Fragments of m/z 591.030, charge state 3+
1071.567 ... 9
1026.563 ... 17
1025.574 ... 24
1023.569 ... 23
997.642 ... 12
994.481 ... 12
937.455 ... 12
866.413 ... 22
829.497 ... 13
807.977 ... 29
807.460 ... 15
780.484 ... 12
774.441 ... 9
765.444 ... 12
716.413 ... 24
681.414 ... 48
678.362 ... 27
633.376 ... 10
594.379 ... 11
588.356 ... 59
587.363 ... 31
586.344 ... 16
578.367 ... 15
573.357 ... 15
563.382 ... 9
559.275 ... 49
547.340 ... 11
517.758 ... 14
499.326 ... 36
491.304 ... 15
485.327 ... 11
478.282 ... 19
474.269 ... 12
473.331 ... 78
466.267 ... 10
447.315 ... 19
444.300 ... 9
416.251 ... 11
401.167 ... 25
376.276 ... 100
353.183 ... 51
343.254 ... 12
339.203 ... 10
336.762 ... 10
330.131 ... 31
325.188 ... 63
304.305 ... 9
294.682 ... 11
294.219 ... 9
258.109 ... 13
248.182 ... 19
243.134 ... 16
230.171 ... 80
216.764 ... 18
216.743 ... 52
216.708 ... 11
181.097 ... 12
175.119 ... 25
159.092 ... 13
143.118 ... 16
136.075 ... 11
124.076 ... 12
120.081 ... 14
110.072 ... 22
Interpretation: (tmt)-K(tmt)LPAEWPDK(tmt)
Confidence: high, 99%
Share of listed intensity explained: 24%
Bonds covered: 6 of 8
From protein: Prostaglandin reductase 1 (Ptgr1, P97584)
Residues: 104-112
Assignments:
1071.567 ... 9 "y(7)"
1026.563 ... 17 "?"
1025.574 ... 24 "?"
1023.569 ... 23 "?"
997.642 ... 12 "b(5)"
994.481 ... 12 "?"
937.455 ... 12 "?"
866.413 ... 22 "?"
829.497 ... 13 "?"
807.977 ... 29 "?"
807.460 ... 15 "?"
780.484 ... 12 "?"
774.441 ... 9 "y(4)"
765.444 ... 12 "?"
716.413 ... 24 "?"
681.414 ... 48 "?"
678.362 ... 27 "?"
633.376 ... 10 "?"
594.379 ... 11 "?"
588.356 ... 59 "y(3)"
587.363 ... 31 "?"
586.344 ... 16 "?"
578.367 ... 15 "?"
573.357 ... 15 "?"
563.382 ... 9 "?"
559.275 ... 49 "?"
547.340 ... 11 "?"
517.758 ... 14 "?"
499.326 ... 36 "b(5) 2+"
491.304 ... 15 "y(2)"
485.327 ... 11 "?"
478.282 ... 19 "?"
474.269 ... 12 "?"
473.331 ... 78 "?"
466.267 ... 10 "?"
447.315 ... 19 "?"
444.300 ... 9 "?"
416.251 ... 11 "?"
401.167 ... 25 "?"
376.276 ... 100 "y(1)"
353.183 ... 51 "?"
343.254 ... 12 "?"
339.203 ... 10 "?"
336.762 ... 10 "?"
330.131 ... 31 "?"
325.188 ... 63 "?"
304.305 ... 9 "?"
294.682 ... 11 "y(3) 2+"
294.219 ... 9 "b(1) 2+"
258.109 ... 13 "?"
248.182 ... 19 "?"
243.134 ... 16 "?"
230.171 ... 80 "whole tag"
216.764 ... 18 "?"
216.743 ... 52 "?"
216.708 ... 11 "?"
181.097 ... 12 "?"
175.119 ... 25 "?"
159.092 ... 13 "W immonium"
143.118 ... 16 "?"
136.075 ... 11 "?"
124.076 ... 12 "?"
120.081 ... 14 "?"
110.072 ... 22 "?"

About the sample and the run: Source organism: Rattus norvegicus. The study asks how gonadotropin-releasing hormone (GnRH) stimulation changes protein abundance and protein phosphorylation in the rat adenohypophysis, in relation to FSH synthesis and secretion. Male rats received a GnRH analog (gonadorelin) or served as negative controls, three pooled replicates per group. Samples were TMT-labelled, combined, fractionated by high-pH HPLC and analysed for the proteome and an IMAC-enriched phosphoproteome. Experimental condition: material: adenohypophysis; multiplexed conditions: negative control and GnRH (gonadorelin) treated. For digestion, trypsin was used. Run on Q Exactive HF, fragmented with HCD.